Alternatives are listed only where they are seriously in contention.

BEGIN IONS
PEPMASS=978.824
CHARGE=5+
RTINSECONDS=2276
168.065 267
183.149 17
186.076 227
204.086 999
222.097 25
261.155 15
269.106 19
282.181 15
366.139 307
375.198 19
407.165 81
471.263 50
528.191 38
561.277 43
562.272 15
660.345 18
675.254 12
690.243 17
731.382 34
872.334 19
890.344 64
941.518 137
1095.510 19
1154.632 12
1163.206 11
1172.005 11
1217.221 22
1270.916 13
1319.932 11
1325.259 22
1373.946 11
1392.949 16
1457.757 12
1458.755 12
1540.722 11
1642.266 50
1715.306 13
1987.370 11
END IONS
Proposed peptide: MHYDQSQPPYYN(+1809.67)VTAMNVPIAVWNGGK
Confidence in the match: very likely, 90%
Molecular formula: C209H317N41O89S2 | Theoretical neutral mass: 4889.0981 Da | Explained intensity: 88% | Backbone bonds with an ion: 11 of 26 | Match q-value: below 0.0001 | Order not shown by the fragments: M1-H2, Y3-Q5, S6-Q7, P8-V13, T14-M16, N17-V18, P19-I20, G25-K27
Fragment assignments: 168.07 -> oxonium HexNAc-2H2O | 186.08 -> oxonium HexNAc-H2O | 204.09 -> oxonium HexNAc | 261.16 -> y3 | 269.11 -> b2 | 282.18 -> int PIA | 366.14 -> oxonium HexHexNAc | 375.20 -> y4 | 471.26 -> y9^2 | 528.19 -> oxonium Hex2HexNAc | 561.28 -> y5 | 660.35 -> y6 | 675.25 -> b5 | 731.38 -> y7 | 872.33 -> b7-H2O | 890.34 -> b7 | 941.52 -> y9 | 1154.63 -> y11 | 1457.76 -> y14 | 1458.76 -> y14 M+1 | 1540.72 -> Y0^2 | 1642.27 -> Y1^2

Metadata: The sample was digested using trypsin. Fragmentation by HCD.